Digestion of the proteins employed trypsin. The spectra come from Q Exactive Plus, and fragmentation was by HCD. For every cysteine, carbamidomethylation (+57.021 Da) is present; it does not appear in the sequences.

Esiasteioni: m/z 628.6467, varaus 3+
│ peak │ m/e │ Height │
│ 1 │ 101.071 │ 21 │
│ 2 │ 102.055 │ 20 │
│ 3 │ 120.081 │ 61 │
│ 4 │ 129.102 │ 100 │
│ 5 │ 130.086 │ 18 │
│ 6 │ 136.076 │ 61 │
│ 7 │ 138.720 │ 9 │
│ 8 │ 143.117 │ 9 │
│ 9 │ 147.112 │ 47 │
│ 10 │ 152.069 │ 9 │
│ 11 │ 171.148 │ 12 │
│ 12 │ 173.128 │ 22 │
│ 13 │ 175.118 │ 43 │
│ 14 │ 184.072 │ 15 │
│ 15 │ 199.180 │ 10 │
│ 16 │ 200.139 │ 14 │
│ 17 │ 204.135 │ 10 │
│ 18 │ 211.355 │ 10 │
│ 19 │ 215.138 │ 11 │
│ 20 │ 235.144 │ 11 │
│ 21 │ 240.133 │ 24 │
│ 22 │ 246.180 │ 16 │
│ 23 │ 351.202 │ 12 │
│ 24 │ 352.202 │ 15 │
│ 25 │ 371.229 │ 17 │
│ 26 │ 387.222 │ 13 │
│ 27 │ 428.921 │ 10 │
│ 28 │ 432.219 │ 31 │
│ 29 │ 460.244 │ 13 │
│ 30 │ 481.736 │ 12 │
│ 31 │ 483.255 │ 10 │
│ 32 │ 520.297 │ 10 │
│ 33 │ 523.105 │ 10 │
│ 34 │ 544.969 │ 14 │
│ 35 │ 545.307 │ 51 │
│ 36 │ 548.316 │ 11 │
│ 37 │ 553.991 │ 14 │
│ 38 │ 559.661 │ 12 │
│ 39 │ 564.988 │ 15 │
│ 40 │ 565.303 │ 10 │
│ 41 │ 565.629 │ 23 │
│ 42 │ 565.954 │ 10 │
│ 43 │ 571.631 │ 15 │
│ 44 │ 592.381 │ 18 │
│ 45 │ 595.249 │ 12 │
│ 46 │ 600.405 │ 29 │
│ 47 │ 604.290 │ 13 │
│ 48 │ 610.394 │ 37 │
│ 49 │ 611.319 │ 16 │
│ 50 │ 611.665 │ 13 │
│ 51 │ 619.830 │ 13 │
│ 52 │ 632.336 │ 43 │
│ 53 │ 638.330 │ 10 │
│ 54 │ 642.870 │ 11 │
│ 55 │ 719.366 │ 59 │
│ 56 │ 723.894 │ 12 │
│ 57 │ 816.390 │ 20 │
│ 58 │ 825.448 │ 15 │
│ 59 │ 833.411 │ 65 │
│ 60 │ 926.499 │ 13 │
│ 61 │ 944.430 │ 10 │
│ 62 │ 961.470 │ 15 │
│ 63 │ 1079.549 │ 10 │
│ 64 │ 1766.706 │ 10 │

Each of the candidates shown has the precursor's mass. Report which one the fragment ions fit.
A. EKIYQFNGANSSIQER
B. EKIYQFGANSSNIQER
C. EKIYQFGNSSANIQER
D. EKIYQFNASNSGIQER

Answer: A
Matched b and y ion counts: 8 for A, 5 for B, 4 for C and 5 for D.

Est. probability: 98%
Peak identities:
* 101.071 = imm. Q
* 102.055 = a1
* 120.081 = imm. F
* 136.076 = imm. Y
* 175.118 = y1
* 240.133 = b2-H2O
* 371.229 = b3
* 432.219 = y3
* 481.736 = b8-H2O²⁺
* 545.307 = y4
* 632.336 = y5
* 719.366 = y6
* 816.390 = y7-NH3
* 833.411 = y7
* 961.470 = y9